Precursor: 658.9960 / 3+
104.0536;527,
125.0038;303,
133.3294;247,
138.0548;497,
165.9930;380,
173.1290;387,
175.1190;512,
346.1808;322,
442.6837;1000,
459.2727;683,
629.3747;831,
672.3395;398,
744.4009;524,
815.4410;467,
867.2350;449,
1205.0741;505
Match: AM[Oxidation]APVAVM[Oxidation]IDEADAVLGNR (high, 90%)
Modifications: oxidation on M2 and oxidation on M8 | Theoretical neutral mass: 1973.9550 Da | Precursor error: +5.6 ppm | Matched intensity: 48% | Bonds covered: 6 of 18 | From protein: Uncharacterized AAA domain-containing protein ycf46 (HMPREF9195_01322, A0AA87NQT6) | Protein positions: 382-400 | Measured neutral mass: 1973.966 Da | Order not fixed by the main ion series: A1-E11, A14-V15, G17-N18
Explained peaks: 175.1190 = y1; 346.1808 = y3; 459.2727 = y4; 629.3747 = y6; 744.4009 = y7; 815.4410 = y8; 104.0536 = imm. M

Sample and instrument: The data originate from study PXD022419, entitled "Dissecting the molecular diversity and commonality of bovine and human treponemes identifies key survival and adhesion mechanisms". The sample: organism: Treponema sp. T19; material: cell pellet. Proteins were cut into peptides with trypsin. Spectra from Q Exactive.